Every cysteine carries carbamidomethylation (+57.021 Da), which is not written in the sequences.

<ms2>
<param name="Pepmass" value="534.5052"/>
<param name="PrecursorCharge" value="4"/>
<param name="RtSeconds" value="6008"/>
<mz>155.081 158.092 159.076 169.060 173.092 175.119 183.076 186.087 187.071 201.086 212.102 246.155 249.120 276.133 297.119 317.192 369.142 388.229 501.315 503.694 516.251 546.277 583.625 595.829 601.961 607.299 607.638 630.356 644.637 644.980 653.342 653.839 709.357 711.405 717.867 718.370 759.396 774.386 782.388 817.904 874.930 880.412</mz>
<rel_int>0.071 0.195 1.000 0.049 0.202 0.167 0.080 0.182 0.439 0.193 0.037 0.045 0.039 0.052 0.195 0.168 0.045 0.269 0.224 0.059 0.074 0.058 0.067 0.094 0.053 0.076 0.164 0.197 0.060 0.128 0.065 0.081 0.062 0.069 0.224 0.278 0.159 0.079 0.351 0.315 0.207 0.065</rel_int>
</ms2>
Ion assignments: 158.09 (y1-NH3), 159.08 (a2), 169.06 (b2-H2O), 173.09 (internal AE-CO), 175.12 (y1), 183.08 (internal AE-H2O), 186.09 (internal AN), 187.07 (b2), 201.09 (internal AE), 246.16 (y2), 317.19 (y3), 369.14 (b4-H2O), 388.23 (y4), 501.32 (y5), 583.63 (y15+++), 595.83 (y10++), 607.30 (y16+++), 607.64 (y16+++ M+1), 630.36 (y6), 653.34 (y11++), 653.84 (y11++ M+1), 709.36 (y12-NH3++), 717.87 (y12++), 718.37 (y12++ M+1), 759.40 (y7), 782.39 (y13++), 817.90 (y14++), 874.93 (y15++)
First choice: DAEANAEEDRKFEELAAAR (prob. 99%)
Elemental formula: C88H139N27O35
Theoretical neutral mass: 2133.9927 Da
Error: -0.5 ppm
Share of listed intensity explained: 84%
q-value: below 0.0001
Protein: Chaperone protein DnaK (dnaK, Q9HV43)
Location: 518-536
Organism: Pseudomonas aeruginosa
Stretches of unproven order: D1-A2, R10-F12

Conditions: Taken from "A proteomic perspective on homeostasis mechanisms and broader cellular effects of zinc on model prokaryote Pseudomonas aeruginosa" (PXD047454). Organism: Pseudomonas aeruginosa PAO1. Experimental condition: material: cells; medium: M9 minimal medium; time: 16 h (mid-log phase). Digest: trypsin. MS instrument: Q Exactive.